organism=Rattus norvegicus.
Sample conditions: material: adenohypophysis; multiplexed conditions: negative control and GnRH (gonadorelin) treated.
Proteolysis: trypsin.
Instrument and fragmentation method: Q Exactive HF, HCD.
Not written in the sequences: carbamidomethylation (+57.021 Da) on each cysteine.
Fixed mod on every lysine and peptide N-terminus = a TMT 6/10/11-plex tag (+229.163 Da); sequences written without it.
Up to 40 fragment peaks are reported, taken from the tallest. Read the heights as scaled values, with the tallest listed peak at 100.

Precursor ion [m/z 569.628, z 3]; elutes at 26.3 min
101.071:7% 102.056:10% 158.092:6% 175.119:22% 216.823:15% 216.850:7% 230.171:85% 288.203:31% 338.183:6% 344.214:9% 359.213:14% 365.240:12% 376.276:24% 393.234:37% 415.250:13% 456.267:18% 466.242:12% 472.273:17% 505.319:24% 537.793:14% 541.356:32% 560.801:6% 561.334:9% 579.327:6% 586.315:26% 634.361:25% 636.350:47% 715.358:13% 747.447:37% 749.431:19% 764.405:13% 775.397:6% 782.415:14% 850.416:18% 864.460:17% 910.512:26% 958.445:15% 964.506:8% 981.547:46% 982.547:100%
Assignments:
175.12 → y1
338.18 → y2
466.24 → y3
579.33 → y4
636.35 → y5
749.43 → y6
864.46 → y7
344.21 → b1
415.25 → b2
472.27 → b3
586.32 → b4
715.36 → b5
958.45 → b7
158.09 → y1-NH3
101.07 → imm Q
102.06 → imm E
230.17 → tag ion
Hits:
1. NAGNEQDLGIQYR | very high, 99%
Modifications: only the fixed ones
Monoisotopic mass: 1705.8587 Da
Intensity explained: 38%
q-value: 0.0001
Taxon: Rattus norvegicus
Precursor neutral mass: 1705.862 Da
Stretches of unproven order: none